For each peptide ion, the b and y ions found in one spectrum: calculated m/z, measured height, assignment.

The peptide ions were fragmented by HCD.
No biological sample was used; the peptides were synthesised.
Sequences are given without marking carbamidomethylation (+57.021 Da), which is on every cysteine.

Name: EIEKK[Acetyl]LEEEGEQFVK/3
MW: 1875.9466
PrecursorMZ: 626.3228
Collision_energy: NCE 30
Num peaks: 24
147.113 36 y1
197.128 45 y3^2+
243.134 15 b2
246.181 17 y2
335.692 3 b5^2+
372.177 3 b3
392.234 4 b6^2+
393.250 23 y3
521.308 24 y4
650.351 13 y5
670.377 21 b5
689.348 5 y11^2+
707.372 100 y6
753.396 17 y12^2+
783.461 8 b6
817.917 29 y13^2+
836.415 60 y7
874.459 4 y14^2+
912.504 7 b7
965.457 53 y8
1041.546 4 b8
1094.500 24 y9
1207.584 7 y10
1377.690 4 y11

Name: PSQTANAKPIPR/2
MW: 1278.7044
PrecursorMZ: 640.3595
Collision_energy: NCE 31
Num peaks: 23
175.119 14 y1
185.092 14 b2
272.172 35 y2
313.151 19 b3
385.256 3 y3
414.198 19 b4
433.764 5 y8^2+
482.309 100 y4
484.288 11 y9^2+
485.235 12 b5
548.317 34 y10^2+
591.833 71 y11^2+
599.278 17 b6
610.404 34 y5
670.315 14 b7
681.441 39 y6
795.484 66 y7
798.410 18 b8
866.521 65 y8
967.568 82 y9
1008.547 18 b10
1095.627 16 y10
1182.659 23 y11

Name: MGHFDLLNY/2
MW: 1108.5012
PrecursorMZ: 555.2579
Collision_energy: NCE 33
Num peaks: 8
182.081 71 y1
296.124 23 y2
326.128 21 b3
473.197 12 b4
588.224 44 b5
701.308 100 b6
814.392 48 b7
928.435 13 b8

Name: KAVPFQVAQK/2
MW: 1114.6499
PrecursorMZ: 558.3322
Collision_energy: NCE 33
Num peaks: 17
147.113 8 y1
200.139 11 b2
275.171 5 y2
299.208 40 b3
336.197 2 b6^2+
346.208 11 y3
409.232 12 y7^2+
445.277 8 y4
458.766 5 y8^2+
573.336 5 y5
720.404 6 y6
770.456 5 b7
817.457 100 y7
841.493 6 b8
916.525 15 y8
969.552 2 b9
987.562 13 y9

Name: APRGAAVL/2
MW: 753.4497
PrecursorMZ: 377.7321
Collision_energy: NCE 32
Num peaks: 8
132.102 39 y1
231.170 4 y2
325.198 4 b3
382.220 2 b4
453.257 17 b5
524.294 100 b6
623.362 32 b7
683.420 2 y7

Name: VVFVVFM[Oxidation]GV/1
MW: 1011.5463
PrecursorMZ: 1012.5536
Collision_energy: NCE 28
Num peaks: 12
199.144 11 b2
322.143 26 y3
346.213 84 b3
445.281 100 b4
469.212 46 y4
544.349 40 b5
568.280 18 y5
667.348 7 y6
691.418 24 b6
814.417 7 y7
838.453 13 b7
895.475 4 b8

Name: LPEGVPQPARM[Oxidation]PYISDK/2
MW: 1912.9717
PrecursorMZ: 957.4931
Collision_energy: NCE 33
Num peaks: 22
147.113 19 y1
211.144 27 b2
262.140 25 y2
340.187 20 b3
349.172 61 y3
397.208 64 b4
462.256 22 y4
496.277 100 b5
709.858 56 y12^2+
721.388 15 b7
722.372 22 y6
759.393 5 y13^2+
783.411 14 b14^2+
787.903 12 y14^2+
826.927 5 b15^2+
852.425 7 y15^2+
884.440 7 b16^2+
900.951 32 y16^2+
1045.579 14 b10
1192.614 14 b11
1193.598 36 y10
1418.710 78 y12

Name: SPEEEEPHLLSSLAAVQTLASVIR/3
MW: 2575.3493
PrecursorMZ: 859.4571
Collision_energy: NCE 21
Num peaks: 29
175.119 16 y1
288.203 21 y2
387.271 14 y3
444.269 7 y8^2+
474.303 55 y4
493.803 6 y9^2+
524.733 4 b9^2+
545.341 59 y5
624.791 5 b11^2+
658.425 38 y6
668.307 6 b12^2+
701.262 5 b6
724.849 26 b13^2+
759.472 57 y7
760.367 56 b14^2+
795.886 100 b15^2+
845.420 71 b16^2+
887.531 84 y8
909.449 47 b17^2+
938.554 6 y18^2+
959.973 22 b18^2+
986.599 33 y9
1016.515 21 b19^2+
1052.034 29 b20^2+
1057.636 33 y10
1095.550 14 b21^2+
1128.674 32 y11
1201.626 5 b23^2+
1590.765 10 b15

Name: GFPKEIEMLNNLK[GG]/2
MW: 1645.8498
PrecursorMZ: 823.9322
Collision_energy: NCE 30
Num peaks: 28
205.097 6 b2
261.156 100 y1
302.150 2 b3
374.240 44 y2
430.245 3 b4
488.283 17 y3
559.287 15 b5
580.294 2 b10^2+
602.326 17 y4
637.316 8 b11^2+
672.372 16 b6
673.361 4 y10^2+
693.858 7 b12^2+
715.410 10 y5
721.887 54 y11^2+
795.421 7 y12^2+
801.414 15 b7
846.450 10 y6
932.455 16 b8
975.493 9 y7
1045.539 19 b9
1088.577 6 y8
1159.582 9 b10
1217.620 4 y9
1273.625 13 b11
1345.714 3 y10
1386.709 15 b12
1442.767 7 y11

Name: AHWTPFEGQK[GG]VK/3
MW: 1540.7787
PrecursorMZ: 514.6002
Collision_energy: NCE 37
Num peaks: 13
147.113 35 y1
209.103 69 b2
246.181 15 y2
297.145 9 b5^2+
395.183 43 b3
488.319 32 y3
496.230 100 b4
593.283 18 b5
616.378 15 y4
673.399 56 y5
740.352 13 b6
802.442 22 y6
949.510 7 y7